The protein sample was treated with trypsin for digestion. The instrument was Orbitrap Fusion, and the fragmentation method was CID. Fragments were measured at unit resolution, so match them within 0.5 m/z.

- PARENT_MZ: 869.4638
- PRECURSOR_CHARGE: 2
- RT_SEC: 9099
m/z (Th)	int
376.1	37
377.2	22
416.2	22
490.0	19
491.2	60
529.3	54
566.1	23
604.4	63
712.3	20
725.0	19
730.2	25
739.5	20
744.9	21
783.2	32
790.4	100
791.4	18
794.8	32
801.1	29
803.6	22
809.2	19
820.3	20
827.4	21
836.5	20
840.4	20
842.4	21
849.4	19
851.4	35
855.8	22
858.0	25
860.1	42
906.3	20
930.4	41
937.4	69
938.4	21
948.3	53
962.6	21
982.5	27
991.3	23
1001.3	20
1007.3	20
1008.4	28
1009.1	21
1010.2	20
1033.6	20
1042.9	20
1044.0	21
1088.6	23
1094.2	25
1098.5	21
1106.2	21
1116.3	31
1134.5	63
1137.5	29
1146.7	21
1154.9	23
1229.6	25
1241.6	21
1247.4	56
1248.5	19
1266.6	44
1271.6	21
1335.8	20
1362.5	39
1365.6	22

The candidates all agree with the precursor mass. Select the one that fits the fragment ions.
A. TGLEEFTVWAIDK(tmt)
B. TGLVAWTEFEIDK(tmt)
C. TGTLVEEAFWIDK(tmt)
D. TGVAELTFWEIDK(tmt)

Best fit: C

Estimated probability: 0.99
Fragment matches: y4 at 790.4; y5 at 937.4; y3 at 604.4; b10 at 1134.5; y2 at 491.2; b11 at 1247.4; b9 at 948.3; y8 at 1266.6; p-18(2+) at 860.1; b12 at 1362.5; y1 at 376.1; b8-18 at 783.2; b8 at 801.1; y7 at 1137.5; y6 at 1008.4; b11-18 at 1229.6; b7 at 730.2; y9 at 1365.6; y5+i at 938.4; b7-18 at 712.3; y4+i at 791.4